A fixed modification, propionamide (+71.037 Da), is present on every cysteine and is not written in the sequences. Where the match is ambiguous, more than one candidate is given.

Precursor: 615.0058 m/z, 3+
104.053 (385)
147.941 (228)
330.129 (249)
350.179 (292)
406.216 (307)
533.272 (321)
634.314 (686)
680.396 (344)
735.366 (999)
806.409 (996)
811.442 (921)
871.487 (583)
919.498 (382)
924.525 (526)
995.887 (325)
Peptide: no confident match
Neutral mass: 1841.996 Da

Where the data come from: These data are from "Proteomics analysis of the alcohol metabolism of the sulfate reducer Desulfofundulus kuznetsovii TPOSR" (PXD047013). Species: Desulfofundulus sp. TPOSR. Experimental condition: strain: TPOSR (DSM 110707); genome: GCF_011393055.1; material: cells; treatment: lactate (20 mM) as electron donor; time: mid-exponential phase. enzyme=trypsin. Fragmentation: HCD; instrument: Orbitrap Exploris 480.